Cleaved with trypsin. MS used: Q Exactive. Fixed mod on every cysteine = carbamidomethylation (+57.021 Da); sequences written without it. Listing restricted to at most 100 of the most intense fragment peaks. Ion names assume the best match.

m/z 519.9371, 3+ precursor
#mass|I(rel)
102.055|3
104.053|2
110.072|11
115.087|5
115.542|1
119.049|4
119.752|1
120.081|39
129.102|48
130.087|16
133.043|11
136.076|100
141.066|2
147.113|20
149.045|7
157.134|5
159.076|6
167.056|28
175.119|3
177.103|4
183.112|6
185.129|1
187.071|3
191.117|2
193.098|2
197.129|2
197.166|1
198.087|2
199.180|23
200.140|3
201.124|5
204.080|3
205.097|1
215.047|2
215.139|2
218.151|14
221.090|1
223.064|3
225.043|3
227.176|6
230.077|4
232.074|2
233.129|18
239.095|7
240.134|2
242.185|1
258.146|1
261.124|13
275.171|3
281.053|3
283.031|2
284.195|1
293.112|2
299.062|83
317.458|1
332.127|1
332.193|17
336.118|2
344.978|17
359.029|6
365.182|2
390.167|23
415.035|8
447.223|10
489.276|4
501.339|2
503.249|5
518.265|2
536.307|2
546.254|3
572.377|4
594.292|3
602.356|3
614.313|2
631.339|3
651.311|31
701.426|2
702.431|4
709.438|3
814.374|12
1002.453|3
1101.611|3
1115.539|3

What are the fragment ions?
* 147.113 = y1
* 218.151 = y2
* 275.171 = y3
* 332.193 = y4
* 447.223 = y5
* 594.292 = y6
* 651.311 = y7
* 814.374 = y8
* 242.185 = b2
* 631.339 = b5
* 129.102 = y1-H2O
* 130.087 = y1-NH3
* 200.140 = y2-H2O
* 201.124 = y2-NH3
* 258.146 = y3-NH3
* 614.313 = b5-NH3
* 230.077 = int. DGG
* 390.167 = int. PYE
* 503.249 = int. PYEI
* 518.265 = int. KPYE
* 102.055 = immonium E
* 120.081 = immonium F
* 136.076 = immonium Y

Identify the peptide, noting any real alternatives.
LKPYEIYGFDGGAK
P(correct): 99%
Alternative assignments: none
Probably mixed in: ILACGTSFHAGLIAK/3 at m/z 520.29, with b2 227.176, y5 501.339, y6 572.377, y7 709.438, y11 1101.611, b11 1115.539